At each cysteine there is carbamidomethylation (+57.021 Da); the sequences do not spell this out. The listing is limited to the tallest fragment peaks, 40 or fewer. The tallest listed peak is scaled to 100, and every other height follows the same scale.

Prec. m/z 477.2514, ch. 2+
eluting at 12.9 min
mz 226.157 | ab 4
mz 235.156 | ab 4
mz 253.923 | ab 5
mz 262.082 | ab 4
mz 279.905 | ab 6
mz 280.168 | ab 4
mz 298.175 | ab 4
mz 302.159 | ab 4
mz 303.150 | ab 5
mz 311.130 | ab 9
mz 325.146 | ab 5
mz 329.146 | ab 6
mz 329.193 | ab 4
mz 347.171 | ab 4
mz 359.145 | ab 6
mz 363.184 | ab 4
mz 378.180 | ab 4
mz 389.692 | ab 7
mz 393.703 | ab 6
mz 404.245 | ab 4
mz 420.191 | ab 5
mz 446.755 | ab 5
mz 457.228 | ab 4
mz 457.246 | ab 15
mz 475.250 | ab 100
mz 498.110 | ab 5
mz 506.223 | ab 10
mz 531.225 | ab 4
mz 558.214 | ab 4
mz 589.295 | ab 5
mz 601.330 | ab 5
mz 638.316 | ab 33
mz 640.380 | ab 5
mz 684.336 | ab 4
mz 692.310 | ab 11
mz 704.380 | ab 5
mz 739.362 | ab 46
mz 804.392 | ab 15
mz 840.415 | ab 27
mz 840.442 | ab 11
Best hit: LTTYPGSSK
How sure: firm, 99%
PTMs: none
Formula: C42H68N10O15
Monoisotopic mass: 952.4866 Da
Matched intensity: 55%
Backbone bonds with an ion: 4 of 8
Source protein: Exodeoxyribonuclease 7 large subunit (xseA, Q578P4)
Location: 94-102
Organism: Brucella abortus
Observed mass: 952.488 Da
Residues whose order the peaks leave open: P5-K9
Fragment ions: 475.25 (y5) | 739.36 (y7) | 638.32 (y6) | 840.42 (y8) | 457.25 (y5-H2O) | 329.15 (int PGSS) | 298.18 (b3-H2O)

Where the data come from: Sample source (organism): Brucella abortus. The sample: material: cell lysate; extract: Strep-tag affinity pull-down of MpcA (MagStrep XT beads). Digested with trypsin. The measurements were made on timsTOF Pro.